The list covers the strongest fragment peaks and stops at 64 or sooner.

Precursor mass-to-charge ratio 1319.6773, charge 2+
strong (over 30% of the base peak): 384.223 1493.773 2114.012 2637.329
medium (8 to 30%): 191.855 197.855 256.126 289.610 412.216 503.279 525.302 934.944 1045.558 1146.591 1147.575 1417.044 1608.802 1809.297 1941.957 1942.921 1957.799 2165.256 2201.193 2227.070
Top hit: GPTGVIATTMTDSFLTGQMLLQDLK, probability 90%
PTMs: none
Formula: C115H192N28O38S2
Monoisotopic mass: 2637.3394 Da
Error: +0.3 ppm
Share of listed intensity explained: 57%
Backbone bonds with an ion: 9 of 24
Neutral mass: 2637.340 Da
Order not shown by the fragments: G1-T3, G4-V5, A7-T8, T9-T11, S13-L15, G17-L21, Q22-K25
Interpreted peaks: 2114.012 is y19 | 1493.773 is y13 | 384.223 is a5 | 1941.957 is y17 | 1608.802 is y14 | 1045.558 is y9 | 412.216 is b5 | 2227.070 is y20 | 1146.591 is y10 | 525.302 is b6 | 503.279 is y4 | 256.126 is b3

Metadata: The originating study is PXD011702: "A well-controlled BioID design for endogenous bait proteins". Sample origin: Homo sapiens. Recorded for this sample: strain: HCT116; material: cells; treatment: doxorubicin and biotin; dose: doxorubicin 1 µM; biotin 50 µM; time: 24 h; medium: McCoy's 5A with dialyzed FBS; extract: streptavidin enrichment of biotinylated proteins. The peptides result from digestion with trypsin. Analysis was carried out on Q Exactive. Multiply charged fragments may be listed at their singly charged m/z, since the data were charge-deconvoluted.